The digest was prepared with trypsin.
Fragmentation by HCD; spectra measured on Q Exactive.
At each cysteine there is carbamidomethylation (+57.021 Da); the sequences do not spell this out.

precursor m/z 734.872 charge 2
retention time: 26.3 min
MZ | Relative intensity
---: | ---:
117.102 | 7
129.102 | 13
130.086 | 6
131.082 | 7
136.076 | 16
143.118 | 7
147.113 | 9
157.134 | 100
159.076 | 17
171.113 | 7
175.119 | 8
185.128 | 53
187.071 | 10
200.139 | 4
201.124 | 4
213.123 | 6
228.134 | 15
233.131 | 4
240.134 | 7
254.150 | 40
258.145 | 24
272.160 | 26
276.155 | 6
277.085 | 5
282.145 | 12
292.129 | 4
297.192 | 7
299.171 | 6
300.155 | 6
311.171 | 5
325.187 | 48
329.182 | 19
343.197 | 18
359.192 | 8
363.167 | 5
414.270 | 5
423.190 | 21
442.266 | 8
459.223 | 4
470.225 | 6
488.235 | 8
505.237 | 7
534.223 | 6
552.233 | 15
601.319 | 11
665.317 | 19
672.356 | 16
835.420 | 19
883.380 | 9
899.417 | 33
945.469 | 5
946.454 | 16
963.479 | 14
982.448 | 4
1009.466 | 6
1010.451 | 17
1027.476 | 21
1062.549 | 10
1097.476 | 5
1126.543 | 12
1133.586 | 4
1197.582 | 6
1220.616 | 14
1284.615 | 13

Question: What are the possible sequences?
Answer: AISAVQYALEM[Oxidation]EK
Est. probability: 99%

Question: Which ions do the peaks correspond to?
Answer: 129.102 -> y1-H2O; 130.086 -> y1-NH3; 131.082 -> internal SA-CO; 136.076 -> Y immonium; 143.118 -> internal AV-CO; 147.113 -> y1; 157.134 -> a2; 159.076 -> internal SA; 171.113 -> internal AV; 185.128 -> b2; 200.139 -> internal VQ-CO; 201.124 -> internal IS; 228.134 -> internal VQ; 254.150 -> b3-H2O; 258.145 -> y2-H2O; 272.160 -> b3; 276.155 -> y2; 277.085 -> internal EM[Oxidation]; 292.129 -> internal QY; 299.171 -> internal AVQ; 325.187 -> b4-H2O; 343.197 -> b4; 359.192 -> y3-CH4SO; 363.167 -> internal QYA; 414.270 -> a5; 423.190 -> y3; 442.266 -> b5; 488.235 -> y4-CH4SO; 505.237 -> y8-H2O^2; 534.223 -> y4-H2O; 552.233 -> y4; 601.319 -> y5-CH4SO; 665.317 -> y5; 672.356 -> y6-CH4SO; 835.420 -> y7-CH4SO; 899.417 -> y7; 963.479 -> y8-CH4SO; 1009.466 -> y8-H2O; 1010.451 -> y8-NH3; 1027.476 -> y8; 1062.549 -> y9-CH4SO; 1126.543 -> y9; 1133.586 -> y10-CH4SO; 1197.582 -> y10; 1220.616 -> y11-CH4SO; 1284.615 -> y11

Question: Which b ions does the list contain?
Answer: b2, b3, b4 and b5.